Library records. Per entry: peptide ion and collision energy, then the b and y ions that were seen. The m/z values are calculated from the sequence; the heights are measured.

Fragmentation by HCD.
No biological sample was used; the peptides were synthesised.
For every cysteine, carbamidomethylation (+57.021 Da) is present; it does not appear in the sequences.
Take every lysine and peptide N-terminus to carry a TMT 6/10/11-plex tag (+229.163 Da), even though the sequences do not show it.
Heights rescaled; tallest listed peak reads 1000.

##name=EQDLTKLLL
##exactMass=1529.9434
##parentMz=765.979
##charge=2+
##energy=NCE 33
359.21[170] b1
487.27[70] b2
587.35[370] b6 2+
602.30[410] b3
643.89[730] b7 2+
700.43[1000] b8 2+
715.38[70] b4
715.53[70] y4
816.43[50] b5
816.58[60] y5
929.66[190] y6
1044.69[40] y7
1172.75[60] y8

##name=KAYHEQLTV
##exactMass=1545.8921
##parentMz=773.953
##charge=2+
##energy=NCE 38
110.07[30] H immonium
219.13[30] y2
479.80[350] b4 2+
544.32[740] b5 2+
587.43[70] b1
608.35[1000] b6 2+
658.47[70] b2
664.89[210] b7 2+
715.41[50] b8 2+
726.38[20] y6
821.53[100] b3
958.59[50] b4
1087.63[40] b5
1215.69[10] b6

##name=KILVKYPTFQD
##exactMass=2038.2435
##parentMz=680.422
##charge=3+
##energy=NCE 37
134.04[135] y1
262.10[258] y2
294.22[483] b1 2+
350.76[550] b2 2+
407.30[899] b3 2+
409.17[135] y3
456.84[371] b4 2+
587.43[258] b1
607.27[258] y5
635.46[1000] b5 2+
700.51[191] b2
717.00[708] b6 2+
770.34[124] y6
813.60[247] b3
816.05[382] b8 2+
889.58[79] b9 2+
912.66[180] b4
1127.59[79] y7
1226.66[45] y8

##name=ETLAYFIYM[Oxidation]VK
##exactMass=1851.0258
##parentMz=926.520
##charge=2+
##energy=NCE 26
359.21[550] b1
376.28[880] y1
460.26[350] b2
475.34[390] y2
573.34[680] b3
622.38[290] y3
644.38[1000] b4
785.44[600] y4
807.45[850] b5
898.53[390] y5
954.51[690] b6
1045.60[500] y6
1067.60[690] b7
1208.66[400] y7
1230.66[300] b8
1279.70[360] y8
1377.70[160] b9
1392.78[120] y9
1476.76[230] b10
1493.83[190] y10

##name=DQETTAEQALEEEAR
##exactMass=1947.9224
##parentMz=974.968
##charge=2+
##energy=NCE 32
175.12[450] y1
246.16[800] y2
345.20[920] b1
375.20[330] y3
473.26[340] b2
504.24[460] y4
602.30[1000] b3
633.28[170] y5
703.35[360] b4
746.37[180] y6
804.39[340] b5
817.41[230] y7
875.43[400] b6
945.46[460] y8
1004.47[590] b7
1074.51[240] y9
1132.53[390] b8
1145.54[300] y10
1203.57[380] b9
1246.59[320] y11
1316.65[290] b10
1347.64[480] y12
1445.70[270] b11
1476.68[250] y13
1574.74[150] b12
1604.74[400] y14
1703.78[240] b13
1774.82[140] b14

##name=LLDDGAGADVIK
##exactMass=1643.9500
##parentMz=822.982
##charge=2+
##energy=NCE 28
343.25[550] b1
376.28[720] y1
456.34[300] b2
489.36[270] y2
571.37[750] b3
588.43[720] y3
686.39[1000] b4
703.46[120] y4
743.41[90] b5
774.49[70] y5
831.51[220] y6
871.47[90] b7
902.55[50] y7
942.51[110] b8
959.57[710] y8
1057.54[470] b9
1074.60[380] y9
1156.60[150] b10
1189.63[150] y10
1269.69[210] b11
1302.71[150] y11

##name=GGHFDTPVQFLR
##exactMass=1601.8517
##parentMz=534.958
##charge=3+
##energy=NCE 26
175.12[56] y1
241.14[194] b3 2+
314.67[139] b4 2+
372.19[1000] b5 2+
380.23[389] y6 2+
422.71[556] b6 2+
430.75[111] y7 2+
435.27[56] y3
471.24[56] b7 2+
481.27[417] b3
520.77[56] b8 2+
563.33[194] y4
584.80[83] b9 2+
658.34[28] b10 2+
662.40[111] y5
743.37[111] b5
759.45[750] y6
844.42[167] b6
860.50[250] y7
975.53[222] y8
1122.59[28] y9

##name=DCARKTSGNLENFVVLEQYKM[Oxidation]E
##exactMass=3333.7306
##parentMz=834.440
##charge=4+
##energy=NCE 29
295.10[70] y2
345.20[20] b1
408.21[30] y4 2+
472.24[30] y5 2+
536.76[20] y6 2+
564.30[50] b11 3+
593.30[40] y7 2+
602.32[310] b12 3+
651.34[750] b13 3+
652.35[310] y3
684.36[1000] b14 3+
717.39[770] b15 3+
755.08[200] b16 3+
798.09[230] b17 3+
815.42[190] y4
840.78[130] b18 3+
845.95[80] b11 2+
895.14[20] b19 3+
902.97[200] b12 2+
943.48[150] y5
976.51[300] b13 2+
1014.22[70] b20 3+
1026.04[360] b14 2+
1072.52[140] y6
1075.58[250] b15 2+
1132.12[50] b16 2+
1185.60[110] y7
1196.64[100] b17 2+
1260.67[20] b18 2+
1284.67[60] y8

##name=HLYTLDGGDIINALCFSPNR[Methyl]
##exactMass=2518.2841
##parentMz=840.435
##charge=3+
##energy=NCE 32
189.13[40] y1
367.23[60] b1
372.72[50] b4 2+
397.68[10] y6 2+
400.23[120] y3
429.26[10] b5 2+
480.31[60] b2
486.77[100] b6 2+
487.26[190] y4
515.28[50] b7 2+
543.79[50] b8 2+
601.31[1000] b9 2+
634.33[170] y5
643.38[90] b3
657.85[220] b10 2+
714.39[60] b11 2+
744.42[70] b4
771.41[100] b12 2+
794.36[320] y6
806.93[230] b13 2+
857.51[80] b5
907.45[210] y7
972.54[70] b6
978.48[130] y8
1029.56[20] b7
1086.58[20] b8
1092.53[270] y9
1201.61[220] b9
1205.61[110] y10
1314.69[90] b10
1318.69[10] y11
1427.77[30] b11
1547.76[10] y14

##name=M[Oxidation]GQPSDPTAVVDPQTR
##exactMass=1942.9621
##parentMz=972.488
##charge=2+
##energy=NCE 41
175.12[90] y1
276.17[20] y2
377.21[20] b1
434.23[10] b2
501.28[1000] y4
562.29[20] b3
861.40[20] b6
885.48[10] y8
1083.58[110] y10

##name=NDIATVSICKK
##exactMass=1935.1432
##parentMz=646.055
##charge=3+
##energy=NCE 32
344.21[150] b1
367.27[70] y2 2+
376.28[390] y1
447.29[200] y3 2+
459.24[1000] b2
503.83[160] y4 2+
547.34[320] y5 2+
572.32[300] b3
596.88[110] y6 2+
643.36[310] b4
647.40[300] y7 2+
682.92[440] y8 2+
733.53[90] y2
739.46[920] y9 2+
744.41[280] b5
780.94[220] b10 2+
796.98[230] y10 2+
843.48[190] b6
893.56[320] y3
930.51[160] b7
1006.65[80] y4
1093.68[310] y5
1192.75[80] y6
1364.83[90] y8